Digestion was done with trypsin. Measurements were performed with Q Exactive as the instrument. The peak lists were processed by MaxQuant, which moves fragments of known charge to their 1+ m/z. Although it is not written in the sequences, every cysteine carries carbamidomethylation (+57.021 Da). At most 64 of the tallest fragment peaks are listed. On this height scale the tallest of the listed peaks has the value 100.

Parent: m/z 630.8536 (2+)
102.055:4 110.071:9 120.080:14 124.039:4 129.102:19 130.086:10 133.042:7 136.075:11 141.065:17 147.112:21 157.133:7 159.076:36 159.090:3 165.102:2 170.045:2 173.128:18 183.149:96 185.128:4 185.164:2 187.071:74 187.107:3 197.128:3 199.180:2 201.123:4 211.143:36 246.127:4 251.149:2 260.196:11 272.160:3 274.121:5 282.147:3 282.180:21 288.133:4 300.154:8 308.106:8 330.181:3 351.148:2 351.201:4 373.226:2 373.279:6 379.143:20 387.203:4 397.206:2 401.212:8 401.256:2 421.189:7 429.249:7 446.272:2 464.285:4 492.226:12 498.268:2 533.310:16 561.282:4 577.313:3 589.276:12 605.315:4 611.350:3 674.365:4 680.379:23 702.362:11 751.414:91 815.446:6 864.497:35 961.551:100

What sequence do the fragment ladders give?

The 2+ precursor ion, m/z 630.8536, has neutral mass 1259.693 Da.

y-ion series, C-terminus onward, starting at 19.018 (water plus a proton):
y1 147.112: +128.094 = K
y2 260.196: +113.084 = L/I
y3 373.279: +113.083 = L/I
y4 533.310: +160.031 = C(+57.02)
y5 680.379: +147.069 = F
y6 751.414: +71.035 = A
y7 864.497: +113.083 = L/I
y8 961.551: +97.054 = P
The last y ion falls 299.15 short of MH+, which corresponds to a mass that would fit L/I + W

b series, reading in from the N-terminus, initial value a proton (1.007):
b ion 187.071: +186.064 = a mass that would fit W, or A + D, or E + G
b ion 300.154: +113.083 = L/I
b ion 397.206: +97.052 = P

What the steps support is <186.064>LPLAFCLLK; they leave the rest open. Leu and Ile weigh the same, so both are written L.

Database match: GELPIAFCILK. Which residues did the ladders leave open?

186.064 = GE (calculated 186.064)
Total: 1259.695 Da calculated, 1259.693 Da from the precursor.

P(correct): 99%
Marked peaks: {"102.055": "imm. E", "120.080": "imm. F", "129.102": "y1-H2O", "130.086": "y1-NH3", "133.042": "imm. C(cam)", "147.112": "y1", "157.133": "IA-CO internal", "159.076": "a2", "183.149": "LP-CO internal", "185.128": "IA internal", "187.071": "b2", "211.143": "LP internal", "246.127": "CI-CO internal", "260.196": "y2", "272.160": "a3", "274.121": "CI internal", "282.147": "b3-H2O", "282.180": "PIA internal", "300.154": "b3", "308.106": "FC internal", "373.279": "y3", "379.143": "AFC internal", "387.203": "CIL internal", "397.206": "b4", "421.189": "FCI internal", "429.249": "PIAF internal", "492.226": "IAFC internal", "533.310": "y4", "589.276": "PIAFC internal", "680.379": "y5", "702.362": "PIAFCI internal", "751.414": "y6", "864.497": "y7", "961.551": "y8"}